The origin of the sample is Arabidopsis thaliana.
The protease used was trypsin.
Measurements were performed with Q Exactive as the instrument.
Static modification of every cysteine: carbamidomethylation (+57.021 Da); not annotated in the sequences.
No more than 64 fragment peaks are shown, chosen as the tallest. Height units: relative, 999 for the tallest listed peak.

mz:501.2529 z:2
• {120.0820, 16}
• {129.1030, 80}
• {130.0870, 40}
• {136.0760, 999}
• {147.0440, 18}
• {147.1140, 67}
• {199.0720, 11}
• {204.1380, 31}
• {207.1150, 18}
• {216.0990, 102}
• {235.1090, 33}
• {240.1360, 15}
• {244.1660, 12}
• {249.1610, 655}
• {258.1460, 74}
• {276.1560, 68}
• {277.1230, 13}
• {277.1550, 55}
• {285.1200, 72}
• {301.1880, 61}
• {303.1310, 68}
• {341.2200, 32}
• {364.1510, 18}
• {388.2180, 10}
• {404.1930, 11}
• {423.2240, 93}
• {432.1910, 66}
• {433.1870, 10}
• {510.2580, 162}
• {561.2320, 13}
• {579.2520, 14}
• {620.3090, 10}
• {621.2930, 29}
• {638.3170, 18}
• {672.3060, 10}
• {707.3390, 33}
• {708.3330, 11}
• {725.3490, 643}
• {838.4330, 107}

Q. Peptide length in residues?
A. Length: 8 residues.

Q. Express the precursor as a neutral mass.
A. 1000.491 Da = 2 × (m/z − 1.00728).

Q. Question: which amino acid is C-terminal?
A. Lysine, K.

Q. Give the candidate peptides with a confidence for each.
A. YISQSFEK (prob. 99%)

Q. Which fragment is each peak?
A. 147.11 = y1, 276.16 = y2, 423.22 = y3, 510.26 = y4, 638.32 = y5, 725.35 = y6, 838.43 = y7, 277.16 = b2, 129.10 = y1-H2O, 130.09 = y1-NH3, 258.15 = y2-H2O, 620.31 = y5-H2O, 621.29 = y5-NH3, 707.34 = y6-H2O, 708.33 = b6-H2O, 249.16 = a2, 207.12 = internal SF-CO, 216.10 = internal SQ, 235.11 = internal SF, 285.12 = internal SQS-H2O, 303.13 = internal SQS, 364.15 = internal SFE, 120.08 = Imm-F, 136.08 = Imm-Y